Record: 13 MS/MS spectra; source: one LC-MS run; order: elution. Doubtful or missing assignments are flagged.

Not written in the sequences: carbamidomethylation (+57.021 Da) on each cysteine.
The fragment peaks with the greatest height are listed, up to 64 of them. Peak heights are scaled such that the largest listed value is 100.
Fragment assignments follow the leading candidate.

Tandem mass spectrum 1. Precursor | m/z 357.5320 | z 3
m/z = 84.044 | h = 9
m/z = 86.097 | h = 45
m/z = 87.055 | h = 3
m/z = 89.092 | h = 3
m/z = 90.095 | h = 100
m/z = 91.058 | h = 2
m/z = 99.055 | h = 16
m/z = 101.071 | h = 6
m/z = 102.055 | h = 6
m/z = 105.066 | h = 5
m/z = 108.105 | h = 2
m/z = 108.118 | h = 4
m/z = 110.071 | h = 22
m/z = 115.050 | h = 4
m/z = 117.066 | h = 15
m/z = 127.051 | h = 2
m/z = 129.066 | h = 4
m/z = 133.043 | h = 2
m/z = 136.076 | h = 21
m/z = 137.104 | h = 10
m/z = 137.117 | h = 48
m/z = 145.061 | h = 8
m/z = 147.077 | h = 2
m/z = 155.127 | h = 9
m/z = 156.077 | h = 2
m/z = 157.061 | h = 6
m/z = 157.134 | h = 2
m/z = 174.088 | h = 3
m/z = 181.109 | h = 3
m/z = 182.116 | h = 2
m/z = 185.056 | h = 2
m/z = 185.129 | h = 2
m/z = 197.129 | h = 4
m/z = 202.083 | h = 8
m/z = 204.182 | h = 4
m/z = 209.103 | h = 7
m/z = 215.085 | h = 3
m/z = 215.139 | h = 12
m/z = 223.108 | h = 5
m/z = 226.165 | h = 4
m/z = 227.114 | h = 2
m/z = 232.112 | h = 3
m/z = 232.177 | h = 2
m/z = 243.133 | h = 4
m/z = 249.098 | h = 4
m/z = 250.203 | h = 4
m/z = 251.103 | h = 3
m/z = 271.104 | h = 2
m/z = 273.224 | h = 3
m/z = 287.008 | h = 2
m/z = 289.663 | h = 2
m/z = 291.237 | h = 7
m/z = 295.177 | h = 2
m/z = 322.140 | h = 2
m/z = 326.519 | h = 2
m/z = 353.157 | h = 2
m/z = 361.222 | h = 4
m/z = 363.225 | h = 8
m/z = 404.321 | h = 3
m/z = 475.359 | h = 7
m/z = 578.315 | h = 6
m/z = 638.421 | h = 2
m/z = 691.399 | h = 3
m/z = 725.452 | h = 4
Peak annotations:
155.127 → y1 +K(+8.01)
291.237 → y2 +K(+8.01)
404.321 → y3 +I
475.359 → y4 +A
638.421 → y5 +Y
725.452 → y6 +S
145.061 → b2 +GS
137.117 → y1-H2O
273.224 → y2-H2O
127.051 → b2-H2O
117.066 → a2
322.140 → int(SYA)
86.097 → imm. L/I
87.055 → imm. N
136.076 → imm. Y
Top candidate: GSSNSYAIK(+8.01)K(+8.01) - 0.95
Theoretical neutral mass: 1069.5739 Da
Observed mass: 1069.574 Da
Residues the ladder does not order: G1-S2, S3-N4

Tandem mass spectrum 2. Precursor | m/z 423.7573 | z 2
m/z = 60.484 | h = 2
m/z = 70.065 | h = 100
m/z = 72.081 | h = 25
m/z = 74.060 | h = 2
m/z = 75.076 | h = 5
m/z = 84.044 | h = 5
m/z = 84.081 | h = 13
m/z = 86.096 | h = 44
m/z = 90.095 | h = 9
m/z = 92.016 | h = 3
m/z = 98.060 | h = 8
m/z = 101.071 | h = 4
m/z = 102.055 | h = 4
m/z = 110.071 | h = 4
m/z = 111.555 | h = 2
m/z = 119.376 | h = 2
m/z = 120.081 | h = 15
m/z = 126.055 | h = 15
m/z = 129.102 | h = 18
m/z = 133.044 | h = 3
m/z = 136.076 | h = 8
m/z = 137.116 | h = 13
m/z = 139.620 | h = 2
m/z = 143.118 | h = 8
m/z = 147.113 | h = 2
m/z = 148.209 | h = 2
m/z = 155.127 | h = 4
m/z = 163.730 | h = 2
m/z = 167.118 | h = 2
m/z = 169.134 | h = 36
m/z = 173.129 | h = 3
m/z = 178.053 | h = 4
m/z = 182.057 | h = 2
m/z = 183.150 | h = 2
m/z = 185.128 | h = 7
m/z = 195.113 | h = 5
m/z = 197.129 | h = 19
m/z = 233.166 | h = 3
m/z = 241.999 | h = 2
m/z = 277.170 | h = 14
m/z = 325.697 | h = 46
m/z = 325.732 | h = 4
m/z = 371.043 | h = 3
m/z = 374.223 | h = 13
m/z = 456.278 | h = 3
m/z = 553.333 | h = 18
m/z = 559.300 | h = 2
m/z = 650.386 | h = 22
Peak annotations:
185.128 → y1 +R(+10.01)
456.278 → y4 +ALS
553.333 → y5 +P
277.170 → y5 2+
650.386 → y6 +P
325.697 → y6 2+
374.223 → y7 2+ +P
197.129 → b2 +VP
167.118 → y1-H2O
169.134 → a2
195.113 → int(PP)
70.065 → imm. P
72.081 → imm. V
86.096 → imm. L/I
Top candidate: VPPPALSR(+10.01) - 0.98
Theoretical neutral mass: 845.4999 Da
Observed mass: 845.500 Da
Residues the ladder does not order: A5-S7

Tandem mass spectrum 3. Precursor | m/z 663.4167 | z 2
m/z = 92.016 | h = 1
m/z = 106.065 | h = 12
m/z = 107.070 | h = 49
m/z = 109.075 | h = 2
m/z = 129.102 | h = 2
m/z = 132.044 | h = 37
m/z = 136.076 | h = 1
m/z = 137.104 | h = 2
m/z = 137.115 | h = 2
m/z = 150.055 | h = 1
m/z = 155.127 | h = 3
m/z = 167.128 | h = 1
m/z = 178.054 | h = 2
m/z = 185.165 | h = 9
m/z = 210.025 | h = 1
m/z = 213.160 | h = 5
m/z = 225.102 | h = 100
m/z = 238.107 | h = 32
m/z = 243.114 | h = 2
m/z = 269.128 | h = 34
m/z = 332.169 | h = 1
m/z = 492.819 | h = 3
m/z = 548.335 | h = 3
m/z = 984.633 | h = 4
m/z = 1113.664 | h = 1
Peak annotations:
155.127 → y1 +K(+8.01)
984.633 → y9
492.819 → y9 2+
1113.664 → y10 +E
213.160 → b2 +LV
137.115 → y1-H2O
548.335 → y10-H2O 2+
185.165 → a2
Top candidate: LVEPVGR(+10.01)PSILK(+8.01) - 0.35
Observed mass: 1324.819 Da

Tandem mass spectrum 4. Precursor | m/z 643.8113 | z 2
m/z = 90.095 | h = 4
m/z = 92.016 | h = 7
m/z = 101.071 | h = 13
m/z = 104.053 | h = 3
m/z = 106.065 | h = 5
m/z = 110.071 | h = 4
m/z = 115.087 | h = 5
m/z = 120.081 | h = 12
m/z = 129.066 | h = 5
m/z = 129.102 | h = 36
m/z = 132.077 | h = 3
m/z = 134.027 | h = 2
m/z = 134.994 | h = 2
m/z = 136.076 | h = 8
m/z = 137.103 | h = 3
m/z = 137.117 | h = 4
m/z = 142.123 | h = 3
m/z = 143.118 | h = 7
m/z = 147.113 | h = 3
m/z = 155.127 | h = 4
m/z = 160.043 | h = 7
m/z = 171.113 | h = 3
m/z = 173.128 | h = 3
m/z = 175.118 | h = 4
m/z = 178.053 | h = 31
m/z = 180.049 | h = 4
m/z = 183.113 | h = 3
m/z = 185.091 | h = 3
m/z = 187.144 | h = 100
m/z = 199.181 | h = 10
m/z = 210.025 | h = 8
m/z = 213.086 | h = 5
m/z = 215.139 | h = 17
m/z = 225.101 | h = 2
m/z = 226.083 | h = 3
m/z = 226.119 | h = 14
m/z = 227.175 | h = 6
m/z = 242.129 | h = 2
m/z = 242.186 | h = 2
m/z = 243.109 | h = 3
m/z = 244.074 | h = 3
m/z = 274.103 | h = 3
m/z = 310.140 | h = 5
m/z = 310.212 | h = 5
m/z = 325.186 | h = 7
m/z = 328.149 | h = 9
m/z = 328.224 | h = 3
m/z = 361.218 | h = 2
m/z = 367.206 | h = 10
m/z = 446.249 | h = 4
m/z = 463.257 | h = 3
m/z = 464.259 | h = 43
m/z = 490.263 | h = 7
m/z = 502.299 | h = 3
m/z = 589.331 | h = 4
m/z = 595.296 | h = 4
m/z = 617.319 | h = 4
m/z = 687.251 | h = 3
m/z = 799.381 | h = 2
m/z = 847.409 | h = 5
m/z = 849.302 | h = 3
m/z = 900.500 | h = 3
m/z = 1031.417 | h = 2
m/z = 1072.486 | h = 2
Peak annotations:
155.127 → y1 +K(+8.01)
367.206 → y3 +PD
464.259 → y4 +P
595.296 → y5 +M
799.381 → y7 +GF
1072.486 → y10 +GDT
215.139 → b2 +TL
137.117 → y1-H2O
446.249 → y4-H2O
187.144 → a2
143.118 → int(LG-CO)
171.113 → int(LG)
185.091 → int(PD-CO)
213.086 → int(PD)
274.103 → int(GDT)
310.140 → int(PPD)
104.053 → imm. M
120.081 → imm. F
Top candidate: TLGDTGFMPPDK(+8.01) - 0.99
Theoretical neutral mass: 1285.6104 Da
Observed mass: 1285.608 Da
Residues the ladder does not order: T1-L2, G3-T5, G6-F7, P10-D11

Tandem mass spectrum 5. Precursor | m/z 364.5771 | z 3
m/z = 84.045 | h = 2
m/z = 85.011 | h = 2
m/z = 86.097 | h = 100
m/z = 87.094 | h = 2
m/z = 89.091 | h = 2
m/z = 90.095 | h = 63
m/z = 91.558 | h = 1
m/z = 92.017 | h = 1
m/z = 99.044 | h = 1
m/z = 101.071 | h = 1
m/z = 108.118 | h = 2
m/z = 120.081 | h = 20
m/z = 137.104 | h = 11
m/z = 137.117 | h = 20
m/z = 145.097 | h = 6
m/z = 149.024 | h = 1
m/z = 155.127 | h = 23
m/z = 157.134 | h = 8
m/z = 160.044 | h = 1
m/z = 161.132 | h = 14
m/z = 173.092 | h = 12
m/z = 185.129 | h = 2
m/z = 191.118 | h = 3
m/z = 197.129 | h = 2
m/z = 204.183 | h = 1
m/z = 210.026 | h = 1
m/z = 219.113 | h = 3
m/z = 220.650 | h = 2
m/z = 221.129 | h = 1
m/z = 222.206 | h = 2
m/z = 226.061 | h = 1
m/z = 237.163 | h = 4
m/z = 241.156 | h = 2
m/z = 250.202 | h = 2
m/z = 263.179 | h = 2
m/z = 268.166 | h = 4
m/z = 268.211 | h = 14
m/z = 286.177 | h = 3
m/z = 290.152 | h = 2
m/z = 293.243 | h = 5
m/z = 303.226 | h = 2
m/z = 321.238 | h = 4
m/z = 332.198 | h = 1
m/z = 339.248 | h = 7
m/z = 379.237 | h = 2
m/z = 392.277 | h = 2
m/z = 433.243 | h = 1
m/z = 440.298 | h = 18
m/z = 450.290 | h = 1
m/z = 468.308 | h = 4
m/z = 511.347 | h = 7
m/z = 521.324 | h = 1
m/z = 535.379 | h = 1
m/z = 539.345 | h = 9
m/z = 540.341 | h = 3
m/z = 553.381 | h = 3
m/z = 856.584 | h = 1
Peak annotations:
155.127 → y1 +K(+8.01)
268.211 → y2 +I
339.248 → y3 +A
440.298 → y4 +T
220.650 → y4 2+
553.381 → y5 +I
250.202 → b2 +K(+8.01)I
321.238 → b3 +A
468.308 → b4 +F
539.345 → b5 +A
137.117 → y1-H2O
303.226 → b3-H2O
222.206 → a2
293.243 → a3
511.347 → a5
145.097 → int(TA-CO)
157.134 → int(IA-CO)
173.092 → int(TA)
185.129 → int(IA)
191.118 → int(AF-CO)
219.113 → int(AF)
268.166 → int(AIT-H2O)
286.177 → int(AIT)
290.152 → int(AFA)
332.198 → int(IAF)
433.243 → int(FAIT)
86.097 → imm. L/I
120.081 → imm. F
Top candidate: K(+8.01)IAFAITAIK(+8.01) - 0.99
Theoretical neutral mass: 1090.7085 Da
Observed mass: 1090.709 Da
Residues the ladder does not order: K1-I2

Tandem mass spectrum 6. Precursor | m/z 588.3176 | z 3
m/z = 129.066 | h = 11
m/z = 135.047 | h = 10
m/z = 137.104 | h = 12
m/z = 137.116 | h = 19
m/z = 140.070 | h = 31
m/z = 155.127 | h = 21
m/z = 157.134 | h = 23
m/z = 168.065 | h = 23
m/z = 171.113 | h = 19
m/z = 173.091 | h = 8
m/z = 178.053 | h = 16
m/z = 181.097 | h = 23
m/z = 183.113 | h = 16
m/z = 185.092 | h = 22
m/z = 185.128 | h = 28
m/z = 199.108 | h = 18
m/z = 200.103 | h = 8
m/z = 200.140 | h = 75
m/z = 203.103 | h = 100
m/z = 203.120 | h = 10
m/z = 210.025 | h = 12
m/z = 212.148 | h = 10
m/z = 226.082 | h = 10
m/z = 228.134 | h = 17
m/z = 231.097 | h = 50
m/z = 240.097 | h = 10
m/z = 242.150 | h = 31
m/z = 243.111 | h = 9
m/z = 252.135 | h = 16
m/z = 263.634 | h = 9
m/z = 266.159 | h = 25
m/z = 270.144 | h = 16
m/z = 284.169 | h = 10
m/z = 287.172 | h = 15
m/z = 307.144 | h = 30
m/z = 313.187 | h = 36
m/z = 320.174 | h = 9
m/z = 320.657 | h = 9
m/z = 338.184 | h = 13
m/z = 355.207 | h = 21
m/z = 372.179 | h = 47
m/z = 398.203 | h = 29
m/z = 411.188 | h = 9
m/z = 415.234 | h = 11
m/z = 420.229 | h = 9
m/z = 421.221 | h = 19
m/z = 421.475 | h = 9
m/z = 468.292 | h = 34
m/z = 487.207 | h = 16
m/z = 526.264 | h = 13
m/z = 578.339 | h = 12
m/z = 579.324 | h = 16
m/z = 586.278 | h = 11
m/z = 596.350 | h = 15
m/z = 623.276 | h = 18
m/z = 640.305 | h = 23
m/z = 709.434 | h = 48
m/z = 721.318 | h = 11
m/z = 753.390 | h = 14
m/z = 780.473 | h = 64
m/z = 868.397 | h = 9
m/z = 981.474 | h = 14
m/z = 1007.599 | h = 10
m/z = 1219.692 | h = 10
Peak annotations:
155.127 → y1 +K(+8.01)
284.169 → y2 +E
355.207 → y3 +A
468.292 → y4 +L
596.350 → y5 +Q
709.434 → y6 +L
780.473 → y7 +A
1007.599 → y9 +NL
231.097 → b2 +TE
137.116 → y1-H2O
266.159 → y2-H2O
338.184 → y3-NH3
578.339 → y5-H2O
579.324 → y5-NH3
411.188 → b4-H2O
203.103 → a2
252.135 → int(PTA-H2O)
270.144 → int(PTA)
313.187 → int(ALQ)
398.203 → int(PTAQ)
526.264 → int(PTAQQ)
640.305 → int(PTAQQN)
Top candidate: TEPTAQQNLALQLAEK(+8.01) - 0.99
Theoretical neutral mass: 1761.9352 Da
Observed mass: 1761.931 Da
Residues the ladder does not order: T1-E2, P3-Q7, N8-L9

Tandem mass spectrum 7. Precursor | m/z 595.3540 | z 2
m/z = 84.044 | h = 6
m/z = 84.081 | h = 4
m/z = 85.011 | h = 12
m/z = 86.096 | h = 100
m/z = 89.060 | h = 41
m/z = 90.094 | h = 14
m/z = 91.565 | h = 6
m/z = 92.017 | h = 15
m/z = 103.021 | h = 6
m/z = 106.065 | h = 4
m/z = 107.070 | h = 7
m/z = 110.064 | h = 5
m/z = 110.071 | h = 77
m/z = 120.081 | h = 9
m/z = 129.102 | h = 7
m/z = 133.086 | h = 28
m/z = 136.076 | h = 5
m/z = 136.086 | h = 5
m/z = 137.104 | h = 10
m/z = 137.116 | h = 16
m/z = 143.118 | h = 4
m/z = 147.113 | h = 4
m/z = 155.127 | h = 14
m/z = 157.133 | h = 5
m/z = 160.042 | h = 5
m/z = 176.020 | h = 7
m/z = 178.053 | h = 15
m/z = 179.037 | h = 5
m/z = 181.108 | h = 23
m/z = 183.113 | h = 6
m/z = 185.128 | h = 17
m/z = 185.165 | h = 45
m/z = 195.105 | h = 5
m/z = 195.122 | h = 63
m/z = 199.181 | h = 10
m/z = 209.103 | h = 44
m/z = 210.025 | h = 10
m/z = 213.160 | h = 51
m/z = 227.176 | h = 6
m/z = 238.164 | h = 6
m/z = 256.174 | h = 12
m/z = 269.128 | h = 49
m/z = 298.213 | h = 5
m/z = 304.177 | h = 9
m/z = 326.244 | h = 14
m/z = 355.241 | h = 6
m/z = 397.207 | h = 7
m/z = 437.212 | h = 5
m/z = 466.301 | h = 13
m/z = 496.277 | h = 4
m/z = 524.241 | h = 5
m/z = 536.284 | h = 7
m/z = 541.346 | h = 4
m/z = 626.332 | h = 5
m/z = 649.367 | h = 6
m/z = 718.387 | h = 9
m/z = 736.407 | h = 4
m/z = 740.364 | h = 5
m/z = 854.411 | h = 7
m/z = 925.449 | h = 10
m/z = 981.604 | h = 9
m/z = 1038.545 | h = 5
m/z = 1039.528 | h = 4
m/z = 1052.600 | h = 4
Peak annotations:
155.127 → y1 +K(+8.01)
256.174 → y2 +T
355.241 → y3 +V
541.346 → y5 +SV
981.604 → y9
209.103 → b2 +HA
437.212 → b4 +LD
536.284 → b5 +V
649.367 → b6 +L
736.407 → b7 +S
137.116 → y1-H2O
238.164 → y2-H2O
304.177 → b3-H2O
718.387 → b7-H2O
181.108 → a2
86.096 → imm. L/I
110.071 → imm. H
Top candidate: HALDVLSVVTK(+8.01) - 0.99
Theoretical neutral mass: 1188.6958 Da
Observed mass: 1188.693 Da
Residues the ladder does not order: H1-A2, L3-D4

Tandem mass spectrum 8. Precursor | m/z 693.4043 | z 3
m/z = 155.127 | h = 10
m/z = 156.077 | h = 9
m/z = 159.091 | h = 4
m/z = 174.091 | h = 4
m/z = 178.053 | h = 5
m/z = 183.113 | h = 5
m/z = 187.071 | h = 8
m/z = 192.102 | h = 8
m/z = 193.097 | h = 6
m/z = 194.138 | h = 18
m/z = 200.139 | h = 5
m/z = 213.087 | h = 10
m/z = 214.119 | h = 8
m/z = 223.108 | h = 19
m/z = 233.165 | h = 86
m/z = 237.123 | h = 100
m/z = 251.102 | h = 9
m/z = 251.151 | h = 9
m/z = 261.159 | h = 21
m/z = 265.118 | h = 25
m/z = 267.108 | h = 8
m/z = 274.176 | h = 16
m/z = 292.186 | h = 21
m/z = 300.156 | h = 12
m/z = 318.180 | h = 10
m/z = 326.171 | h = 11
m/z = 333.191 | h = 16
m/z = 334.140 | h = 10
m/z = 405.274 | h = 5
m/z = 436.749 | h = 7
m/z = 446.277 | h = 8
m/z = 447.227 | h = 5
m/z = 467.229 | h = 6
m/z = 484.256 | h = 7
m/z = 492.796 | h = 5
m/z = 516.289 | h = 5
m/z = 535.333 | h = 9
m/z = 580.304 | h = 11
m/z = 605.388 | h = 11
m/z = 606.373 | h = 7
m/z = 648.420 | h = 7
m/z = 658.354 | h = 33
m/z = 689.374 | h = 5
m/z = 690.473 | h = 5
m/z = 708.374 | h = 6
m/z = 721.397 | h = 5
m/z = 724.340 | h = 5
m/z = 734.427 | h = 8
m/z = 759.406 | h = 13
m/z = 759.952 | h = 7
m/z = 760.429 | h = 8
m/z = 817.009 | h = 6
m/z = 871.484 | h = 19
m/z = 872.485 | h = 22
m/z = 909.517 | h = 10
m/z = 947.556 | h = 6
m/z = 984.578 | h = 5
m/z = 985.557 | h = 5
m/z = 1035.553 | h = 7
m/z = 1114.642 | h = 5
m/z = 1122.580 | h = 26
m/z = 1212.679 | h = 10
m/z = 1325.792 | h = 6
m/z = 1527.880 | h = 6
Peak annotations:
155.127 → y1 +K(+8.01)
292.186 → y2 +H
405.274 → y3 +L
605.388 → y5 +SI
734.427 → y6 +E
871.484 → y7 +H
984.578 → y8 +I
492.796 → y8 2+
1212.679 → y10 +DL
1325.792 → y11 +L
759.952 → y13 2+ +GK(+8.01)
909.517 → y16 2+ +GEL
261.159 → b2 +FI
318.180 → b3 +G
447.227 → b4 +E
274.176 → y2-H2O
872.485 → y15-NH3 2+
233.165 → a2
300.156 → int(IGE)
Top candidate: FIGELGK(+8.01)LDLIHESILHK(+8.01) - 0.99
Theoretical neutral mass: 2077.1907 Da
Observed mass: 2077.191 Da
Residues the ladder does not order: F1-I2, G6-K7, D9-L10, S14-I15

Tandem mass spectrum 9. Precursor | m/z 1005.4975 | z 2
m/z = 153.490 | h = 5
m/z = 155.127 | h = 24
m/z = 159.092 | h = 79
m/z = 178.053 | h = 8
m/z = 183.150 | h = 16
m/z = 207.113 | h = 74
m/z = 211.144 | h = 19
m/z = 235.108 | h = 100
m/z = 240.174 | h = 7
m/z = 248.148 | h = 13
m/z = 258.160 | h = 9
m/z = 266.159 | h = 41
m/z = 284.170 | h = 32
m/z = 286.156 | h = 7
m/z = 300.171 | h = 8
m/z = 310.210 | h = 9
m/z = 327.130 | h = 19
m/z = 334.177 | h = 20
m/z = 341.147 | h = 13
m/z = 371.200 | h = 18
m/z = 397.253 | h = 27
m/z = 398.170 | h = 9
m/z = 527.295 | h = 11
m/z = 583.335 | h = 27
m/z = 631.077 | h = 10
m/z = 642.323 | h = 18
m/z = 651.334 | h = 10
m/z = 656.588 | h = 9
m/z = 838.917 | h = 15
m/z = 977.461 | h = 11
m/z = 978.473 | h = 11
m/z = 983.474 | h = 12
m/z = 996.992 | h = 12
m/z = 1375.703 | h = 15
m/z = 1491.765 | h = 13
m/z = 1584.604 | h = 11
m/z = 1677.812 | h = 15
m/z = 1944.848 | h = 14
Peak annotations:
155.127 → y1 +K(+8.01)
284.170 → y2 +E
397.253 → y3 +L
583.335 → y4 +W
838.917 → y13 2+
235.108 → b2 +AY
334.177 → b3 +V
266.159 → y2-H2O
207.113 → a2
996.992 → precursor-NH3 2+
258.160 → int(VW-CO)
286.156 → int(VW)
300.171 → int(WL)
159.092 → imm. W
Top candidate: AYVWDNNK(+8.01)DLAEWLEK(+8.01) - 0.90
Theoretical neutral mass: 2008.9865 Da
Observed mass: 2008.980 Da
Residues the ladder does not order: A1-Y2, W4-E12

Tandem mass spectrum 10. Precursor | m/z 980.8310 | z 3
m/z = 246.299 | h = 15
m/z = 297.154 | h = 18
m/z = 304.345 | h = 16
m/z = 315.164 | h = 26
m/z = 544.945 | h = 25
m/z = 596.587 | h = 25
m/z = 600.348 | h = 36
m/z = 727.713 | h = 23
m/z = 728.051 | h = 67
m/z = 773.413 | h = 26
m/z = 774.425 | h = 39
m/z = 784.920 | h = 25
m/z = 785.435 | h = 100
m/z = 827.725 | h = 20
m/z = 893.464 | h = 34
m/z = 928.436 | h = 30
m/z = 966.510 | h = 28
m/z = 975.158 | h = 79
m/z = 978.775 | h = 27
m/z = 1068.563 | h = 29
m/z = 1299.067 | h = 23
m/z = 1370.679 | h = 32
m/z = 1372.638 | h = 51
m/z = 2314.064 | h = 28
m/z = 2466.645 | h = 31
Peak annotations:
773.413 → y7
600.348 → y10 2+ +LFR(+10.01)
785.435 → y13 2+ +LQE
893.464 → y15 2+ +TD
1370.679 → y23 2+
315.164 → b3 +VTN
1068.563 → y9-H2O
297.154 → b3-H2O
975.158 → precursor-NH3 3+
Top candidate: VTNLSEDTR(+10.01)ETDLQELFR(+10.01)PFGSISR(+10.01) - 0.90
Theoretical neutral mass: 2939.4767 Da
Observed mass: 2939.471 Da
Residues the ladder does not order: V1-T2, L4-E10, T11-D12, L13-E15, L16-R18, P19-R25

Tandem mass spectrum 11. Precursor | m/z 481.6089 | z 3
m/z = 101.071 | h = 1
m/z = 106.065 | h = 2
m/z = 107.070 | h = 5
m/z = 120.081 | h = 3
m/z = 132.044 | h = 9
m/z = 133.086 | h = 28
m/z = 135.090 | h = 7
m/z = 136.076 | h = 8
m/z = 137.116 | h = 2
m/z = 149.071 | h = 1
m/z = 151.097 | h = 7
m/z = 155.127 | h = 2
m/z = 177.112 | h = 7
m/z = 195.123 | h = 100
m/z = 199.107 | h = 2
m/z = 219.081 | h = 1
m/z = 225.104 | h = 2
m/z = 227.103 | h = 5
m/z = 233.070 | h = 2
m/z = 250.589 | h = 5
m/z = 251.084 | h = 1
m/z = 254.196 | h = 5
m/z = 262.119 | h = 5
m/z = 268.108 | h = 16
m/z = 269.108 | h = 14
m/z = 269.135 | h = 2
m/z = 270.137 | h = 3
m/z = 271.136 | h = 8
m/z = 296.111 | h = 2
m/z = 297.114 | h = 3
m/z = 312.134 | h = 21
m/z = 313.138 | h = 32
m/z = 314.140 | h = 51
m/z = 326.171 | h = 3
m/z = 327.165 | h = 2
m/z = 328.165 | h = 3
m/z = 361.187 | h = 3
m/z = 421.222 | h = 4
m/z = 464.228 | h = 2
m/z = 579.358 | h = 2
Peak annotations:
155.127 → y1 +K(+8.01)
254.196 → y2 +V
579.358 → y5 +VPE
262.119 → b2 +FN
361.187 → b3 +V
137.116 → y1-H2O
101.071 → imm. Q
120.081 → imm. F
136.076 → imm. Y
Top candidate: FNVLQYVVPEVK(+8.01) - 0.45
Observed mass: 1441.805 Da

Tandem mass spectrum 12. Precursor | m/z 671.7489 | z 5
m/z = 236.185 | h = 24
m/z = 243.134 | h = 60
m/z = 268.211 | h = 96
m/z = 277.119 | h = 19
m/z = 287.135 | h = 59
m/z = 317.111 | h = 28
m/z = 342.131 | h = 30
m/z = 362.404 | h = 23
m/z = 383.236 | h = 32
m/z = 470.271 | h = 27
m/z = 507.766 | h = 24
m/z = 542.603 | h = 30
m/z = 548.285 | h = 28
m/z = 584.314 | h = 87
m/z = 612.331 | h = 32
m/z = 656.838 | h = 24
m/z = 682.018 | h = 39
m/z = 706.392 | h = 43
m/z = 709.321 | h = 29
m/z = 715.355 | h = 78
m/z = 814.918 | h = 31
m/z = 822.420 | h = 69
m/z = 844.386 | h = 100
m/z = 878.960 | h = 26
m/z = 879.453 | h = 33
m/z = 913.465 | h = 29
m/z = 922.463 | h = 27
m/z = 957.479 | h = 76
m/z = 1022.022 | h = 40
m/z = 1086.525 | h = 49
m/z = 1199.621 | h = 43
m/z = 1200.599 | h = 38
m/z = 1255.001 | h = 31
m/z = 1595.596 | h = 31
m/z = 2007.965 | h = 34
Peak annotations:
268.211 → y2 +LK(+8.01)
383.236 → y3 +D
470.271 → y4 +S
584.314 → y5 +N
715.355 → y6 +M
844.386 → y7 +E
957.479 → y8 +L
1086.525 → y9 +E
1199.621 → y10 +L
656.838 → y11 2+ +L
913.465 → y24 3+
612.331 → b11 2+
822.420 → b15 2+
878.960 → b16 2+ +I
922.463 → b17 2+ +S
1022.022 → b19 2+ +QA
236.185 → int(VK(+8.01))
243.134 → int(LE)
277.119 → int(EF)
287.135 → int(SQA)
317.111 → int(NSD)
342.131 → int(PDE)
Top candidate: IVK(+8.01)PNGEK(+8.01)PDEFESGISQALLELEMNSDLK(+8.01) - 0.99
Theoretical neutral mass: 3353.7127 Da
Observed mass: 3353.708 Da
Residues the ladder does not order: I1-G6, E7-E11, F12-G15, Q18-A19, L29-K30

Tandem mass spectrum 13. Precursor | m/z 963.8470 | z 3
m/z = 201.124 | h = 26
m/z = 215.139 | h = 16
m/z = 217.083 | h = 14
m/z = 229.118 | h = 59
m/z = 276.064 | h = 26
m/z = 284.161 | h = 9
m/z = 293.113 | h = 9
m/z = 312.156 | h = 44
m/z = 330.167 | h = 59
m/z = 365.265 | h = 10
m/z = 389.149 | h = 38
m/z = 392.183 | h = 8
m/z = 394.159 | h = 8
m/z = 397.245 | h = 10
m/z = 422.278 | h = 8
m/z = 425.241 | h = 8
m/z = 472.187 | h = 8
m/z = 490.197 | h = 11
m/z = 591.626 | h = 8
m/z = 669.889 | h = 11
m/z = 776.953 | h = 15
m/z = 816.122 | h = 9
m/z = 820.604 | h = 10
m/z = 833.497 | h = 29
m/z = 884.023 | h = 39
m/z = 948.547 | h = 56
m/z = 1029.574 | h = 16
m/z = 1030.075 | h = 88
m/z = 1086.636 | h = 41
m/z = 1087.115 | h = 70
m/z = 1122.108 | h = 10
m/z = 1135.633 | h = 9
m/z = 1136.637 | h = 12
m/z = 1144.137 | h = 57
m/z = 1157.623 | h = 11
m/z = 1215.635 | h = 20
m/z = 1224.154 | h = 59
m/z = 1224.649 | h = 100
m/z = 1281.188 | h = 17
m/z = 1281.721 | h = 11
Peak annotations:
669.889 → y11 2+
776.953 → y13 2+ +TI
833.497 → y14 2+ +L
884.023 → y15 2+ +T
948.547 → y16 2+ +E
1030.075 → y17 2+ +Y
1086.636 → y18 2+ +L
1144.137 → y19 2+ +D
1224.154 → y20 2+ +C
229.118 → b2 +LD
330.167 → b3 +T
1135.633 → y19-NH3 2+
1215.635 → y20-NH3 2+
312.156 → b3-H2O
425.241 → b4-H2O
201.124 → a2
215.139 → int(TL)
217.083 → int(DT)
276.064 → int(CD)
293.113 → int(YE)
389.149 → int(LCD)
392.183 → int(DLY)
394.159 → int(YET)
490.197 → int(DTLC)
1224.649 → y20 2+ 13C
Top candidate: LDTLCDLYETLTITQAVIFINTR(+10.01)R(+10.01) - 0.45; else LDTLCDLYETLTITQAVIFLNTR(+10.01)R(+10.01) - 0.45
Observed mass: 2888.519 Da

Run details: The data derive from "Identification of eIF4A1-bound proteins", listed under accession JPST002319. Species of origin: Homo sapiens. The study identifies proteins bound to the translation initiation factor eIF4A1 in HEK293 cells. Lysates from unlabelled naive cells and heavy-labelled cells expressing SBP-tagged eIF4A1 were subjected to streptavidin pulldown and pooled for a single SILAC LC-MS/MS analysis. Sample details: strain: HEK293; material: cells; extract: streptavidin pulldown; silac mix: light naive cells vs heavy SBP-tagged eIF4A1-expressing cells. The sample was digested using trypsin. Analysis was carried out on Q Exactive.